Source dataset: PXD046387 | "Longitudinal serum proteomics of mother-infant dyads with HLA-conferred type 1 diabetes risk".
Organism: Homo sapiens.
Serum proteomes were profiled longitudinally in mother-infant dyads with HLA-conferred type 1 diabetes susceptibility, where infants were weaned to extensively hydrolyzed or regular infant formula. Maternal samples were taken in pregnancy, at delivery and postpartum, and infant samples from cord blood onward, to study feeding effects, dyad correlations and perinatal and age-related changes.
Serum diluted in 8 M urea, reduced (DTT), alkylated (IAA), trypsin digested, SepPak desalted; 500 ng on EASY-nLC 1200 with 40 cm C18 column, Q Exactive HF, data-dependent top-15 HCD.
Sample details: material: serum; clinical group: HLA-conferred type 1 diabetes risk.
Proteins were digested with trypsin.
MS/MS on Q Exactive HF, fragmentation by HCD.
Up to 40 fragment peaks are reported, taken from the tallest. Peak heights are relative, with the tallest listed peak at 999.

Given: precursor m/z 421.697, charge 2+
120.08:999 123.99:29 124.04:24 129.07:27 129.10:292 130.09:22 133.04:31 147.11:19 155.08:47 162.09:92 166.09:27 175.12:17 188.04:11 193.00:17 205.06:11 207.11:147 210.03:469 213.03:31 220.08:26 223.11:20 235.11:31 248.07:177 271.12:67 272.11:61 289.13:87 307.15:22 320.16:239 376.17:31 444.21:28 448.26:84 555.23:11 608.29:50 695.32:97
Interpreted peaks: y1 +F at 166.09, y2 +G at 223.11, y3 +P at 320.16, y4 +K at 448.26, y5 +C(+57.02) at 608.29, y6 +S at 695.32, b2 +FS at 235.11, a2 at 207.11, int. PG at 155.08, int. SC(+57.02)-CO at 220.08, int. SC(+57.02) at 248.07, int. C(+57.02)K at 289.13, int. SC(+57.02)K at 376.17, Imm-F at 120.08, Imm-C(cam) at 133.04
Top hit: FSC(+57.02)KPGF - 99%
Modified residues: carbamidomethylation on C3 | Theoretical neutral mass: 841.3793 Da | Intensity explained: 63% | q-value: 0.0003 | Source protein: Complement factor H (CFH, P08603) | Precursor neutral mass: 841.379 Da | Peptide ends: one end was not made by the enzyme | Residues the ladder does not order: none